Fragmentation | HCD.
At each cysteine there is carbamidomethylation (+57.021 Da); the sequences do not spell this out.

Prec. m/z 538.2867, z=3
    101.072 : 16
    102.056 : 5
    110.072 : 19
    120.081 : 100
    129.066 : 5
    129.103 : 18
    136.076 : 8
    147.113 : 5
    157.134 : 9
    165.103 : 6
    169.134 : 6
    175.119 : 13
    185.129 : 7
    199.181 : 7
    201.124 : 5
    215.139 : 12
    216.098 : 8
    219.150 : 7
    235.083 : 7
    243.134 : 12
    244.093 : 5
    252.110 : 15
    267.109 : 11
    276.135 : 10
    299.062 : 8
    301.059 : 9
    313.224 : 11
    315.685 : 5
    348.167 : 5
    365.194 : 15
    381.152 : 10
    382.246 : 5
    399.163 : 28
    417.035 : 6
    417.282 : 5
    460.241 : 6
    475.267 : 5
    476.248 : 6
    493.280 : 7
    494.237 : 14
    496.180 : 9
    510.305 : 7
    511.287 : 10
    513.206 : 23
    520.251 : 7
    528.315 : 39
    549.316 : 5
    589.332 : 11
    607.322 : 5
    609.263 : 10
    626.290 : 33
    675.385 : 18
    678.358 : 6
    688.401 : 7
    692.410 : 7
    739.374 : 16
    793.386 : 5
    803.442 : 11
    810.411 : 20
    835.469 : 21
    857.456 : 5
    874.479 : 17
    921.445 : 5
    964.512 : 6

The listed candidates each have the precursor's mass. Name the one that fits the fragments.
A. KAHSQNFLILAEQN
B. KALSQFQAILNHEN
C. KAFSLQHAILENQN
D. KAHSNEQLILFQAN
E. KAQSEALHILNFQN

The peptide is KALSQFQAILNHEN (B).

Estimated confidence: almost certain
Labelled peaks: 120.081 [imm(F)], 528.315 [b5], 626.290 [y5], 399.163 [y3], 513.206 [y4], 810.411 [y7], 110.072 [imm(H)], 675.385 [b6], 874.479 [b8], 739.374 [y6], 101.072 [imm(Q)], 252.110 [int(NH)], 365.194 [int(LNH)], 494.237 [int(LNHE)], 267.109 [int(HE)], 313.224 [b3], 803.442 [b7], 381.152 [y3-H2O], 276.135 [int(QF)], 511.287 [b5-NH3], 609.263 [y5-NH3], 496.180 [y4-NH3], 157.134 [int(AL-CO)], 216.098 [int(SQ)], 185.129 [int(AL)], 510.305 [b5-H2O], 476.248 [int(LSQF)], 382.246 [b4-H2O], 102.056 [imm(E)], 244.093 [y2-H2O], 857.456 [b8-NH3], 921.445 [y8-NH3], 793.386 [y7-NH3], 201.124 [int(LS)]